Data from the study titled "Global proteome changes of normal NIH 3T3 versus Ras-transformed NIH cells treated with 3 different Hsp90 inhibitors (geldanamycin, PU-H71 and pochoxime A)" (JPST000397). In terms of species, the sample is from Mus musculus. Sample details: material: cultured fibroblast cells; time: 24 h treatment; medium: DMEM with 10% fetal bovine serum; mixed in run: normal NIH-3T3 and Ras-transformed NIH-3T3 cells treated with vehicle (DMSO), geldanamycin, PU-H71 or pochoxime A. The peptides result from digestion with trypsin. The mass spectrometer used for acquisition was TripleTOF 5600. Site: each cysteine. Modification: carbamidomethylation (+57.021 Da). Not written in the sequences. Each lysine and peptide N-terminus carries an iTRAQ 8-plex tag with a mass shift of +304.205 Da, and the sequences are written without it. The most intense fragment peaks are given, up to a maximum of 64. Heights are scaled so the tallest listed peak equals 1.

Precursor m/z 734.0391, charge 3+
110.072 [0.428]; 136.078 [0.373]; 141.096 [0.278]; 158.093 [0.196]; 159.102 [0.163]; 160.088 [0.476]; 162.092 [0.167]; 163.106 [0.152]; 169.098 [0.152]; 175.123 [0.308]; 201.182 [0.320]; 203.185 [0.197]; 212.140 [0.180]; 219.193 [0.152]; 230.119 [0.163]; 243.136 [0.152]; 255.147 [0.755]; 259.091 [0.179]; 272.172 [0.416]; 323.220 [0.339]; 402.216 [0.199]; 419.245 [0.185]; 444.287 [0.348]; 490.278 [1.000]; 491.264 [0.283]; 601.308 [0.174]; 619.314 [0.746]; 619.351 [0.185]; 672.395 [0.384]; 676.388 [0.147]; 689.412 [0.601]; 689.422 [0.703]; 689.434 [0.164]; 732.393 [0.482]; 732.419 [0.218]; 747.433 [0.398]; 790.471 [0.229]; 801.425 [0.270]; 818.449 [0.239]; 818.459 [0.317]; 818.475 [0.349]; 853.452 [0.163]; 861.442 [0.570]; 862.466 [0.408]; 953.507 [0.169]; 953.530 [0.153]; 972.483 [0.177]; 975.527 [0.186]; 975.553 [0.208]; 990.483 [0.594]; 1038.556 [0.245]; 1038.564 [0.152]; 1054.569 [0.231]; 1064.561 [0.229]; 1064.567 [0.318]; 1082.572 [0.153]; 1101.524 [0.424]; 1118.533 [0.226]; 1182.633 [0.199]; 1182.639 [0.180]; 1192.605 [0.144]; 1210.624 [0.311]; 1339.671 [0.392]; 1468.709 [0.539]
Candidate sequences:
1. RLDEYTQEEIEAFPR, near certain, 99%
Modifications: only the fixed ones
Formula: C90[13C]7H150N25[15N]O32
Mass error: -7.3 ppm
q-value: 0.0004
Protein match: Large ribosomal subunit protein uL13m (Mrpl13, Q9D1P0)
Protein positions: 154-168
Organism: Mus musculus
Neutral mass: 2199.095 Da
Residues the ladder does not order: R1-D3, P14-R15
Marked peaks: 136.078 immonium Y, 158.093 y1-NH3, 255.147 y2-NH3, 259.091 int EE, 272.172 y2, 402.216 y3-NH3, 419.245 y3, 490.278 y4, 491.264 b5^2, 601.308 y5-H2O, 619.314 y5, 672.395 b3-NH3, 689.422 b3, 732.393 y6, 790.471 a4, 801.425 b4-NH3, 818.475 b4, 861.442 y7, 972.483 y8-H2O, 990.483 y8, 1064.567 b6-H2O, 1082.572 b6, 1101.524 y9-NH3, 1118.533 y9, 1182.633 a7, 1192.605 b7-H2O, 1210.624 b7, 1339.671 b8, 1468.709 b9